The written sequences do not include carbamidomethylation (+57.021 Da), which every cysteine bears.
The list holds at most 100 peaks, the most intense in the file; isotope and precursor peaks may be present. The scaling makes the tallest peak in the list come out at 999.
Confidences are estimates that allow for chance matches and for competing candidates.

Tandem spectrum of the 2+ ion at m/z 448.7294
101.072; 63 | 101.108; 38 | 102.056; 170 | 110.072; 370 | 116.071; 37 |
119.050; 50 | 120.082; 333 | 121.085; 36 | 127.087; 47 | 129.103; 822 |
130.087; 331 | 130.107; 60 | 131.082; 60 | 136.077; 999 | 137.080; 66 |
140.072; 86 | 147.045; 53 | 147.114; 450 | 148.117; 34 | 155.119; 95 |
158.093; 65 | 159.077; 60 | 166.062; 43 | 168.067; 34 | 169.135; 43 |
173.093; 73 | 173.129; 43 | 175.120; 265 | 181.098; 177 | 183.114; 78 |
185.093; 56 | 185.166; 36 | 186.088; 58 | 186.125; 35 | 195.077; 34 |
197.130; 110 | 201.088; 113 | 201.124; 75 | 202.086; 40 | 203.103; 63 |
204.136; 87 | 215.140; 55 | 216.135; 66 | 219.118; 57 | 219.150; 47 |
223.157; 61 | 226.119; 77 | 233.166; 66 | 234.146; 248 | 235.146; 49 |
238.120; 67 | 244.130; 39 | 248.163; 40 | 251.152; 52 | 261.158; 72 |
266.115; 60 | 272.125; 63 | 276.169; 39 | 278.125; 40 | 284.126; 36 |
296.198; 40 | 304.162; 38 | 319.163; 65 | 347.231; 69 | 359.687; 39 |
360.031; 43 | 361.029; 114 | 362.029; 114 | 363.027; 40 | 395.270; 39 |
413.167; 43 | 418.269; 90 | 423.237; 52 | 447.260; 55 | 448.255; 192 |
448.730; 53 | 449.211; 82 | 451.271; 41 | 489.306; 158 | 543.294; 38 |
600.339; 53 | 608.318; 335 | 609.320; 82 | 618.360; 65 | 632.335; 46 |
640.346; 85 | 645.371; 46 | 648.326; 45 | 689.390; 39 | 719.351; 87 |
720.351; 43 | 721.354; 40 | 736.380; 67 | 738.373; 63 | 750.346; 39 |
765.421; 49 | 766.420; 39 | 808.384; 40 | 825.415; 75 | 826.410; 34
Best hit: ASNDLINK, carrying a sodium ion in place of a proton (+21.982 Da) at an undetermined site (40%)
Ion assignments:
| m/z | ion |
|---|---|
| 101.108 | immonium K |
| 129.103 | y1-18 |
| 130.087 | y1-17 |
| 130.107 | y1-18+i |
| 131.082 | a2 |
| 147.114 | y1 |
| 148.117 | y1+i |
| 159.077 | b2 |
| 244.130 | y2-17 |
| 261.158 | y2 |
| 304.162 | y5-17(2+) |
| 448.730 | precursor(2+) |
| 738.373 | y6 |
| 750.346 | b7 |
| 808.384 | y7-17 |
| 825.415 | y7 |

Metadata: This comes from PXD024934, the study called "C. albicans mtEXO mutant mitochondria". Sample: Candida albicans. Cleaved with trypsin. Fragmentation: HCD; instrument: LTQ Orbitrap Elite.